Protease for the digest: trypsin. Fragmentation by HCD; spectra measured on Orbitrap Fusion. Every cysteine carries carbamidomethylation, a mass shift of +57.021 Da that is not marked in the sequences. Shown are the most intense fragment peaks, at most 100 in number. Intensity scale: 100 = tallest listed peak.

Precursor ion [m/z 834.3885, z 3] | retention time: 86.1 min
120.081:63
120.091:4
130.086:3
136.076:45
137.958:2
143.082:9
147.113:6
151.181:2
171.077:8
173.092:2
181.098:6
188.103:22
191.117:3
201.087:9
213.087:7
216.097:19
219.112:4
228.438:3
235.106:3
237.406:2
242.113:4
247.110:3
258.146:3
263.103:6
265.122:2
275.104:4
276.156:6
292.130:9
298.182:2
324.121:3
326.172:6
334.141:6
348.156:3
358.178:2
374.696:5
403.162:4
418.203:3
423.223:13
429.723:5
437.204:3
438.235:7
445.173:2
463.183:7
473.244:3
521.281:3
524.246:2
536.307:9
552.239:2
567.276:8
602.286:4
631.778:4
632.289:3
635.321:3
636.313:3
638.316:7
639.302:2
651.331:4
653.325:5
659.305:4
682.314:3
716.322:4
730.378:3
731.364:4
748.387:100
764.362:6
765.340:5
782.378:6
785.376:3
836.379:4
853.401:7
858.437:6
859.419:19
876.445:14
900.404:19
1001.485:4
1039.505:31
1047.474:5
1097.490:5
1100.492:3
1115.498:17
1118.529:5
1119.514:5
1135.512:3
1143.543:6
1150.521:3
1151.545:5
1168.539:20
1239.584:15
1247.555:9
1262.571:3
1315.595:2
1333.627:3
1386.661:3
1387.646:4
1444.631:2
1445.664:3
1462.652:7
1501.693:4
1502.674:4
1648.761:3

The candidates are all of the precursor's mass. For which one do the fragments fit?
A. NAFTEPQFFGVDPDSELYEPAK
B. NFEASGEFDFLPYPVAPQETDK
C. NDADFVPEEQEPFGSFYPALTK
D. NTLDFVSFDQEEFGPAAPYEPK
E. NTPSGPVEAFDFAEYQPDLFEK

Candidate E: NTPSGPVEAFDFAEYQPDLFEK. Matched b and y ions per candidate: 2 for A, 1 for B, 1 for C, 3 for D and 24 for E.

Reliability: 99%
Ions assigned: 147.113 y1, 276.156 y2, 423.223 y3, 536.307 y4, 651.331 y5, 326.172 y5++, 748.387 y6, 374.696 y6++, 876.445 y7, 1039.505 y8, 1168.539 y9, 1239.584 y10, 1386.661 y11, 1501.693 y12, 1648.761 y13, 1143.543 y20++, 216.097 b2, 653.325 b7, 782.378 b8, 853.401 b9, 1115.498 b11, 1262.571 b12, 1333.627 b13, 1462.652 b14, 130.086 y1-NH3, 258.146 y2-H2O, 730.378 y6-H2O, 731.364 y6-NH3, 858.437 y7-H2O, 859.419 y7-NH3, 429.723 y7-H2O++, 1150.521 y9-H2O, 1151.545 y9-NH3, 635.321 b7-H2O, 764.362 b8-H2O, 765.340 b8-NH3, 836.379 b9-NH3, 1097.490 b11-H2O, 1315.595 b13-H2O, 1444.631 b14-H2O, 188.103 a2, 173.092 internal EA-CO, 191.117 internal AF-CO, 201.087 internal EA, 213.087 internal PD, 219.112 internal AF, 235.106 internal FD-CO, 242.113 internal PSG, 263.103 internal FD, 292.130 internal YQ, 334.141 internal AFD, 348.156 internal EAF, 438.235 internal PSGPV, 463.183 internal EAFD, 567.276 internal PSGPVE, 602.286 internal PDLFE, 659.305 internal PVEAFD, 120.081 imm(F), 136.076 imm(Y)